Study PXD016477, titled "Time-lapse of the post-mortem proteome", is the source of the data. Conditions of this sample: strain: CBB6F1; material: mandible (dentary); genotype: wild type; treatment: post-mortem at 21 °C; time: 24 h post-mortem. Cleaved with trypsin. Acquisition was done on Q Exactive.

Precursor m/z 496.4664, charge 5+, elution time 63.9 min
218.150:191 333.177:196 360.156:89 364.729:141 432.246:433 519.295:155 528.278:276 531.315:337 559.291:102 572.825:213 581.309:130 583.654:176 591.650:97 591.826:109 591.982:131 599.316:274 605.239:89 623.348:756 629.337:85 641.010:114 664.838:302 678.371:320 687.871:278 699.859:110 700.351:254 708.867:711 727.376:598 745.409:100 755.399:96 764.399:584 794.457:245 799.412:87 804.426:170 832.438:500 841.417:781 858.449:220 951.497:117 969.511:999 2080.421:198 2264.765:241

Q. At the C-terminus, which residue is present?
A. K = lysine.

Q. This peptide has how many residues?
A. Length: 22 residues.

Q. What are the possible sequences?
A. ERIEAQNKPFDAKSSVFVVDAK
Estimated probability: 0.99

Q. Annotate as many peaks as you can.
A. 218.150 y2, 333.177 y3, 360.156 internal PFD, 432.246 y4, 528.278 b4, 531.315 y5, 559.291 internal PFDAK, 581.309 b5-H2O, 599.316 b5, 664.838 b11(2+), 700.351 b12(2+), 727.376 b6, 755.399 y14(2+), 764.399 b13(2+), 841.417 b7, 969.511 b8

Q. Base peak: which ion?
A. That peak, m/z 969.511, is b8: the first 8 residues (ERIEAQNK), charge 1+.

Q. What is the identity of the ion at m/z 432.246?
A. m/z 432.246 is assigned as y4, that is, the last 4 residues (VDAK), charge 1+.